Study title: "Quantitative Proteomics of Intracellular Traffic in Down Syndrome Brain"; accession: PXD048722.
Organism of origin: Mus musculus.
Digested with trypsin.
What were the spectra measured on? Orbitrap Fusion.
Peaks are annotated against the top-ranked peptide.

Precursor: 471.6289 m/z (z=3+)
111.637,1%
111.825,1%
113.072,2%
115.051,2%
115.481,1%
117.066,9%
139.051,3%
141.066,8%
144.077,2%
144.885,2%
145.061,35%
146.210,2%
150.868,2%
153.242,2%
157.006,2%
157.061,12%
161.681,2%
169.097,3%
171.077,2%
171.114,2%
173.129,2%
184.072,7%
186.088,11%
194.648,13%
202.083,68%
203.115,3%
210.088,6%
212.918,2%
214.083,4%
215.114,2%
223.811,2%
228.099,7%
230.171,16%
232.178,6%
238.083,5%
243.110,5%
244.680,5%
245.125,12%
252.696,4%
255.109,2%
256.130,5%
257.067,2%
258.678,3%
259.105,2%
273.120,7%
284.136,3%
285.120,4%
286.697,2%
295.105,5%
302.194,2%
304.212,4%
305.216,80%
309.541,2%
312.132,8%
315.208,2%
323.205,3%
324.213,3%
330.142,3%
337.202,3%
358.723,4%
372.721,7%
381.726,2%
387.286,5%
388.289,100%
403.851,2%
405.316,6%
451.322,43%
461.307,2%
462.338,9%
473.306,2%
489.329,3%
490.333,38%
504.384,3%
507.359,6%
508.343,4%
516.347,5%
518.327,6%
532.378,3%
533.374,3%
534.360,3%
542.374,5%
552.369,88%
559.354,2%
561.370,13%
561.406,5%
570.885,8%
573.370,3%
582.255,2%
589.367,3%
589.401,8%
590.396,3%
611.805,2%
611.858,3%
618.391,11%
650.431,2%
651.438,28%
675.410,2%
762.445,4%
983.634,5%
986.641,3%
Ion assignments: 117.066: a2, 145.061: b2, 184.072: b3-H2O, 186.088: GGA internal, 202.083: b3, 243.110: GGAG internal, 245.125: a4, 255.109: b4-H2O, 273.120: b4, 305.216: intact tag, 312.132: b5-H2O, 330.142: b5, 372.721: b6-H2O²⁺, 381.726: b6²⁺, 451.322: y1, 533.374: y4-H2O²⁺, 534.360: y2-H2O, 542.374: y4²⁺, 552.369: y2, 561.370: AGK[+304.2071] internal, 570.885: y5²⁺, 589.401: GK[+304.2071]V internal, 618.391: GAGK[+304.2071] internal, 651.438: y3, 762.445: b6
Best hit: SGGAGK[+304.2071]VTK[+304.2071] - confident, 99%
Modifications: a TMTpro tag on K6 and a TMTpro tag on K9
Theoretical neutral mass: 1411.8644 Da
Mass error: +0.3 ppm
Intensity explained: 54%
From protein: Elongation factor 1-alpha 2 (Eef1a2, P62631)
Protein's organism: Mus musculus
Neutral mass: 1411.865 Da